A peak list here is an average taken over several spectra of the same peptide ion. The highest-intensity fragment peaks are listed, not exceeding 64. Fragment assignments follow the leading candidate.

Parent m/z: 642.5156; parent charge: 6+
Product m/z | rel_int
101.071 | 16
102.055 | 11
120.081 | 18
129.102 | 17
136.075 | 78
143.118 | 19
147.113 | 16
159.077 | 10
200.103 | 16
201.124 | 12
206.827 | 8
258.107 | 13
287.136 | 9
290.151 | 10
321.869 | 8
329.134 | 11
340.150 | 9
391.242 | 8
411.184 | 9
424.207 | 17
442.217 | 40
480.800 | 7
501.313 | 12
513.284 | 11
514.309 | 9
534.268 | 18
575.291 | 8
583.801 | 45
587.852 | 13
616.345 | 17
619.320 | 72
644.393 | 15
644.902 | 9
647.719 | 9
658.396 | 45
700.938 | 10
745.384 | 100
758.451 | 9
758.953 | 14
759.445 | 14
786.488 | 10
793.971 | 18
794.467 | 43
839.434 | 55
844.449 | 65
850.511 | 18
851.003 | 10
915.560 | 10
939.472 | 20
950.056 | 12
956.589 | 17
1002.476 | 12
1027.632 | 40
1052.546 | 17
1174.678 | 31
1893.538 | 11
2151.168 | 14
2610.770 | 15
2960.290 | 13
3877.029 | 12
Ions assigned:
101.07: immonium Q
102.06: immonium E
120.08: immonium F
129.10: y1-H2O
143.12: a2
147.11: y1
287.14: internal SAQ
290.15: internal FAA
391.24: y3
575.29: b11-NH3++
583.80: b11++
587.85: y11++
619.32: b12++
644.39: y12++
644.90: y12++ isotope
658.40: y6
700.94: y13++
758.45: y14++
758.95: y14++ isotope
759.45: y14++ 2nd isotope
786.49: y7
793.97: y15++
850.51: y16++
851.00: y16++ isotope
939.47: b9
950.06: y18++
956.59: y9
1027.63: y10
1052.55: b10
Top candidate: VAALHDQFGINAAESAQEVAQIADIIFAAVKPGIMIK
Confidence in the match: probable, 90%
Modified residues: none; Monoisotopic mass: 3849.0499 Da; Intensity explained: 44%; Bond coverage: 17 of 36; Protein match: Pyrroline-5-carboxylate reductase (proC, P0A9L8); Protein positions: 42-78; Protein's organism: Escherichia coli

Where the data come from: In terms of species, the sample is from Escherichia coli. Dissociation method: HCD.